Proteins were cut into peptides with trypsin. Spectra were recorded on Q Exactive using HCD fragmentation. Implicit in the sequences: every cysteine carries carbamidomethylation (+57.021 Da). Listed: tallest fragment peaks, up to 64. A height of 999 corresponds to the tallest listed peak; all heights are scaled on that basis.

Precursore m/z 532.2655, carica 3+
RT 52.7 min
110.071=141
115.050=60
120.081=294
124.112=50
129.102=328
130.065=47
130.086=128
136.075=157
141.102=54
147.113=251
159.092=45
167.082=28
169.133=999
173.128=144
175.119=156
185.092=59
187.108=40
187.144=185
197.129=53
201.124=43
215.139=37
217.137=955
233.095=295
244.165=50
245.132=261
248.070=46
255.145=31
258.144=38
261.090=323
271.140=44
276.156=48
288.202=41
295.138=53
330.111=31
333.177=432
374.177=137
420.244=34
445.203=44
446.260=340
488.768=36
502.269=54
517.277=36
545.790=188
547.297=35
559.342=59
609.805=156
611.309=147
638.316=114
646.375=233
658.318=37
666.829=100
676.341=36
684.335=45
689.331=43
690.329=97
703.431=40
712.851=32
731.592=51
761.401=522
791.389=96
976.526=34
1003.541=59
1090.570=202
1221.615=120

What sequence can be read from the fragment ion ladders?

Precursor at m/z 532.2655 and 3+, hence neutral mass 1593.775 Da.

y ladder, read from the C-terminal end, beginning with water plus a proton (19.018):
y1 147.113: +128.095 = K
y2 276.156: +129.043 = E
y3 333.177: +57.021 = G
y4 446.260: +113.083 = L/I
y5 559.342: +113.082 = L/I
y6 646.375: +87.033 = S
y7 761.401: +115.026 = D
y(n) 1003.541: +242.140 = possibly E + L/I, or K + N
y(n) 1090.570: +87.029 = S
y(n) 1221.615: +131.045 = M
How far from the last y ion to MH+? 373.17 = residues not identified by this step

b ladder (N-terminus first), start = proton (1.007):
b2 245.132: +244.125 = possibly F + P, or L/I + M
b3 374.177: +129.045 = E

Partial sequence: [244.125 Da]EMS[242.140 Da]DSLLGEK. Mass does not tell L from I, so L stands for either.

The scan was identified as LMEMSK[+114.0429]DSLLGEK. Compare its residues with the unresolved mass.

244.125 = LM (calculated 244.125)
242.140 = K[+114.0429] (calculated 242.138)
Peptide mass: 1593.774 Da (calculated).

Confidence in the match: confident, 99%
Interpreted peaks: 129.10 y1-18, 130.09 y1-17, 147.11 y1, 173.13 int(SL-28), 201.12 int(SL), 217.14 a2, 233.10 int(ME-28), 245.13 b2, 258.14 y2-18, 261.09 int(ME), 276.16 y2, 333.18 y3, 374.18 b3, 445.20 int(SK[+114.0429]D), 446.26 y4, 502.27 y8^2, 545.79 y9^2, 559.34 y5, 611.31 y10^2, 646.38 y6, 666.83 y11-18^2, 761.40 y7, 1003.54 y8, 1090.57 y9, 1221.62 y10